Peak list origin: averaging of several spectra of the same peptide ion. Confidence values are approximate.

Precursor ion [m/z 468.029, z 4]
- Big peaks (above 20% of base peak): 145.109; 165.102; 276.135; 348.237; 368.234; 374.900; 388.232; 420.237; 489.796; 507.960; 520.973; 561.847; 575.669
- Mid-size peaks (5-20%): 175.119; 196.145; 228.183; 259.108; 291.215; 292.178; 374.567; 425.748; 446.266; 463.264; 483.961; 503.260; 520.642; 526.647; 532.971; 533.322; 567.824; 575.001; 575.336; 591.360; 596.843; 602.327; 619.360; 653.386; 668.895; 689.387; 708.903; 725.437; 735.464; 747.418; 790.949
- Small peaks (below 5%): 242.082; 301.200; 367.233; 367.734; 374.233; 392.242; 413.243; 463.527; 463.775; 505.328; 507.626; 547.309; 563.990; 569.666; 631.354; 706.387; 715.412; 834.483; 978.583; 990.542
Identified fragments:
291.215 y1+
348.237 y2+
463.264 y3+
735.464 y4+
368.234 y4++
425.748 y5++
561.847 y6++
374.900 y6+++
619.360 y7++
413.243 y7+++
668.895 y8++
446.266 y8+++
725.437 y9++
483.961 y9+++
526.647 y10+++
292.178 b1+
420.237 b2+
533.322 b3+
747.418 b5+
567.824 b7++
507.960 b9+++
392.242 a2+
505.328 a3+
463.527 parent-H2O++++
463.775 parent-NH3++++
388.232 int DK(itraq4)
503.260 int DK(itraq4)D
602.327 int VDK(itraq4)D
145.109 tag ion
Suggested sequence: (itraq4)-FQIVDK(itraq4)DK(itraq4)DGK(itraq4) (high)
Modifications: an iTRAQ 4-plex tag on the N-terminus, an iTRAQ 4-plex tag on K6, an iTRAQ 4-plex tag on K8 and an iTRAQ 4-plex tag on K11
Formula: C73[13C]12H141N19[15N]4O23
Theoretical neutral mass: 1868.0855 Da
Share of listed intensity explained: 62%
Cleavages seen: 10 of 10
Protein: Endoplasmic reticulum-resident calcium binding protein (ERC, Q8IIR7)
Location: 144-154
Residues whose order the peaks leave open: none

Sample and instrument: The sample material stems from Plasmodium falciparum. Fragmentation type: HCD.